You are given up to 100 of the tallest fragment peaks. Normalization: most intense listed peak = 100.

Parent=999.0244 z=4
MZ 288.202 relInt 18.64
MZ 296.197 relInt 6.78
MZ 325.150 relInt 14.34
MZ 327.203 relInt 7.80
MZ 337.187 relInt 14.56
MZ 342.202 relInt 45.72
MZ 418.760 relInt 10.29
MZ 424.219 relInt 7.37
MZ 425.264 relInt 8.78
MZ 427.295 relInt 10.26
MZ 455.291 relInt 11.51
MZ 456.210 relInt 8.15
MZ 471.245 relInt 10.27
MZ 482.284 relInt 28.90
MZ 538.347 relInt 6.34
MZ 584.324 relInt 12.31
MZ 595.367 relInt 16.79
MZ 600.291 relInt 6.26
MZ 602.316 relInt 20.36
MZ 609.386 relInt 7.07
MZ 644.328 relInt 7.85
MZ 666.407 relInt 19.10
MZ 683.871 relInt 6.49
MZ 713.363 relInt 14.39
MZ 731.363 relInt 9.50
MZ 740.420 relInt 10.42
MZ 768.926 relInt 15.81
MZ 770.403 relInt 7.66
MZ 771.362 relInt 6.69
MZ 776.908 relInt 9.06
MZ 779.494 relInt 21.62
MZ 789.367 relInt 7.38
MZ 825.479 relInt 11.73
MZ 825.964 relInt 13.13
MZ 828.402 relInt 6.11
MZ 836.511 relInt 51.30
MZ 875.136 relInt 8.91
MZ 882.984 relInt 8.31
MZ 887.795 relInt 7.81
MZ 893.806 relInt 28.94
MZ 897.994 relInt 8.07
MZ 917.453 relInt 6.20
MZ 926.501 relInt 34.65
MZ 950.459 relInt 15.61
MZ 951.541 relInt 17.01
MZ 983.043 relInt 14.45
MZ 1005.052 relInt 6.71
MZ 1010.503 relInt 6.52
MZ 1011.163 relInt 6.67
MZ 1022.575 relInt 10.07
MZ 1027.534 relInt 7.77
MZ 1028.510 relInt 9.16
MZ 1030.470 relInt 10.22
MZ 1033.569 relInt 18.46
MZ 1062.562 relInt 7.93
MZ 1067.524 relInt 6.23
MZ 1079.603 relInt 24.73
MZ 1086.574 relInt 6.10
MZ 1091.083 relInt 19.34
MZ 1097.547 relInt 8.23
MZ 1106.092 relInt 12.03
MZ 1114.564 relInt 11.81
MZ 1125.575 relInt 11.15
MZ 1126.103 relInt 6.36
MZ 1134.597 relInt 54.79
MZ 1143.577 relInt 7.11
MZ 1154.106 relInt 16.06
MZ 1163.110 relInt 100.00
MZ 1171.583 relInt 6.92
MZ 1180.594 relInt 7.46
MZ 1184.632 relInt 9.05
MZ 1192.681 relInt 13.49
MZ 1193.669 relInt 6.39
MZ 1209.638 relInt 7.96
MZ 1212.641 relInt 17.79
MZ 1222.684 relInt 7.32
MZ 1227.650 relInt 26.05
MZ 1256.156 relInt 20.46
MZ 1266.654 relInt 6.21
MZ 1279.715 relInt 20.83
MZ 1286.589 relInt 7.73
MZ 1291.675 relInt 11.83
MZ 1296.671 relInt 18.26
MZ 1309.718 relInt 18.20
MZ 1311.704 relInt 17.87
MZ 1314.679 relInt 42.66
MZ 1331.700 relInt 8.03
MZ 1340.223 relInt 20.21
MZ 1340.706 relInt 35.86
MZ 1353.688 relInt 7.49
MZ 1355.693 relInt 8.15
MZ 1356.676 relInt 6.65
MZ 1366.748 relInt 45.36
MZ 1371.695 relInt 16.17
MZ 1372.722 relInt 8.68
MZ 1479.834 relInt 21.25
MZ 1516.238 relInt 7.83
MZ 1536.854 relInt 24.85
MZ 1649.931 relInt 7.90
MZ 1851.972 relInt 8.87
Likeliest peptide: LDLLEEKEGSLSPASVGSDTLSDLGISSLQDGLALH(cam)IR
Assignment confidence: 75%
Also possible: something else, 25%
Precursor neutral mass: 3992.068 Da
Annotated peaks: 288.20 y2 | 482.28 y3 | 595.37 y4 | 666.41 y5 | 779.49 y6 | 836.51 y7 | 418.76 y7++ | 951.54 y8 | 1079.60 y9 | 1192.68 y10 | 1279.72 y11 | 1366.75 y12 | 683.87 y12++ | 1479.83 y13 | 740.42 y13++ | 1536.85 y14 | 768.93 y14++ | 1649.93 y15 | 825.48 y15++ | 882.98 y16++ | 926.50 y17++ | 983.04 y18++ | 1033.57 y19++ | 1091.08 y20++ | 1134.60 y21++ | 1163.11 y22++ | 1212.64 y23++ | 1256.16 y24++ | 1291.68 y25++ | 893.81 y26+++ | 342.20 b3 | 455.29 b4 | 584.32 b5 | 1027.53 b9 | 1114.56 b10 | 1227.65 b11 | 1314.68 b12 | 1062.56 y9-NH3 | 1154.11 y22-H2O++ | 1331.70 y26-NH3++ | 1010.50 b9-NH3 | 1097.55 b10-NH3 | 1209.64 b11-H2O | 1296.67 b12-H2O | 427.30 a4 | 1086.57 a10 | 471.25 DLLE internal

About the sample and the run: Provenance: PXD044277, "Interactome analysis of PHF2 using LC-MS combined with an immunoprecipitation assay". Biological source: Homo sapiens. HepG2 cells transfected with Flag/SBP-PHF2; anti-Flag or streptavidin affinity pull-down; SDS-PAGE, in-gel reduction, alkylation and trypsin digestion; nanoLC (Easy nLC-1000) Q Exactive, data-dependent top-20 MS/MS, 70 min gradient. Recorded for this sample: strain: HepG2; material: cells; genotype: overexpression of Flag/SBP-tagged PHF2; extract: streptavidin affinity pull-down; treatment: bait: Flag/SBP-PHF2. Enzyme used for proteolysis: trypsin. Spectra were acquired by HCD fragmentation; the instrument was Q Exactive.